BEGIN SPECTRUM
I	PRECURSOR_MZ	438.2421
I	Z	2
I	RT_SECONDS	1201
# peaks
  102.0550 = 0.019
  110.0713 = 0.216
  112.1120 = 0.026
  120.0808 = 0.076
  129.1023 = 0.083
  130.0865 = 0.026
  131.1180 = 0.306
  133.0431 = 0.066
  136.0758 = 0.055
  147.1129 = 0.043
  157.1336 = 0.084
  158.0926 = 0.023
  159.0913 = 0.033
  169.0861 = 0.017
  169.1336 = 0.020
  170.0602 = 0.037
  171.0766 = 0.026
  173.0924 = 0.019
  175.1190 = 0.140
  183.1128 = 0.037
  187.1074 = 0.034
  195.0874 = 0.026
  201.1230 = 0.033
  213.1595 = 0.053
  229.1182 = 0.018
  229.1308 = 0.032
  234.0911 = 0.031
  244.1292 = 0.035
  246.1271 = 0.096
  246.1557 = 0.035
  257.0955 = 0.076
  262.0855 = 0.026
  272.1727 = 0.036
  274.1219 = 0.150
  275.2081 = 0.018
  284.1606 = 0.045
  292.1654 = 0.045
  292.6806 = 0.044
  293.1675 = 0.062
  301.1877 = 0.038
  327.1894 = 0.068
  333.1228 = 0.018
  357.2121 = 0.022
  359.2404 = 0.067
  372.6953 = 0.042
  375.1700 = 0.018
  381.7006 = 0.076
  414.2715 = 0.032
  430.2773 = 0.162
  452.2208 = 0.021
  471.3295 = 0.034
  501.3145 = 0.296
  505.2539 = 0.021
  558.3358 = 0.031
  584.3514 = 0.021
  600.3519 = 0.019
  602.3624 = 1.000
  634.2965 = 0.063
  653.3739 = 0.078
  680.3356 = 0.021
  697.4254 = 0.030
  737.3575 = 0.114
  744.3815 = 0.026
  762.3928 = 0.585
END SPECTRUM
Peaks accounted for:
mz,ion
602.3624,y6
762.3928,y7
501.3145,y5
430.2773,y4
274.1219,b2
175.1190,y1
246.1271,a2
381.7006,y7^2+
359.2404,y3
133.0431,C(cam) immonium
292.6806,y6-H2O^2+
372.6953,y7-H2O^2+
244.1292,internal TAA
246.1557,y2
229.1308,y2-NH3
234.0911,internal C(+57.02)T-CO
262.0855,internal C(+57.02)T
744.3815,y7-H2O
158.0926,y1-NH3
357.2121,internal TAAL
584.3514,y6-H2O
173.0924,internal TA
375.1700,b3
333.1228,internal C(+57.02)TA
Call: IC(+57.02)TAALAR
Conf.: 0.99
Modifications: carbamidomethylation on C2; Chemical formula: C36H66N12O11S; Calculated monoisotopic mass: 874.4695 Da; Error: +0.2 ppm; Share of listed intensity explained: 59%; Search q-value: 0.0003; Order not shown by the fragments: none

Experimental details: Digestion was done with trypsin. For these measurements the instrument was Orbitrap Exploris 480 and fragmentation was done by HCD.